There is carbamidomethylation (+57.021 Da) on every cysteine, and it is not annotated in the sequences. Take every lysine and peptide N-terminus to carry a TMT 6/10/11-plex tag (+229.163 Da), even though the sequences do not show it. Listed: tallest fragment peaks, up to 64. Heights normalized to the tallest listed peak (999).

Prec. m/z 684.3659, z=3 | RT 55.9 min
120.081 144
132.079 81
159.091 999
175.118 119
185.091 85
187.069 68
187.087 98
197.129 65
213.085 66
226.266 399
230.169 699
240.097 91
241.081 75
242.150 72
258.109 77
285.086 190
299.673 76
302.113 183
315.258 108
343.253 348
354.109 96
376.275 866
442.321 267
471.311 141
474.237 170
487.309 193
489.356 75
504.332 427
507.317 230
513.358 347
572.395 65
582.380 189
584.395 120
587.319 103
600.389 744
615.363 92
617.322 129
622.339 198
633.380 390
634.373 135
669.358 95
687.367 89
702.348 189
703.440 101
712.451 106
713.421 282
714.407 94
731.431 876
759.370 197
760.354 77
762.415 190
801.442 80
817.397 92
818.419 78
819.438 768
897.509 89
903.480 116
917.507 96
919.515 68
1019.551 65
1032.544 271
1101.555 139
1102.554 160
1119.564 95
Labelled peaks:
376.275	y1
504.332	y2
633.380	y3
762.415	y4
819.438	y5
1019.551	y7
343.253	b1
442.321	b2
513.358	b3
600.389	b4
731.431	b5
917.507	b6
1032.544	b7
1119.564	b8
487.309	y2-NH3
615.363	y3-H2O
582.380	b4-H2O
713.421	b5-H2O
1101.555	b8-H2O
315.258	a1
572.395	a4
703.440	a5
187.069	GE internal
240.097	EQ-H2O internal
258.109	EQ internal
302.113	WD internal
159.091	imm(W)
230.169	tag ion
1102.554	b8-H2O M+1
Potential peptides:
1. IVASMWDSLGEEQK	99%
Formula: C85[13C]8H149N19[15N]2O28S
Explained intensity: 68%
Measured neutral mass: 2050.076 Da
Order not shown by the fragments: none

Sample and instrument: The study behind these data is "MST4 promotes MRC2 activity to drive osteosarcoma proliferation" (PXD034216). This sample is of Homo sapiens origin. Sample details: strain: SaOS-2; material: osteosarcoma cells; tmt mix: MST4 overexpression and empty vector control, three replicates each. Digestion protease: trypsin. MS2 spectra: HCD, acquired on Orbitrap Fusion.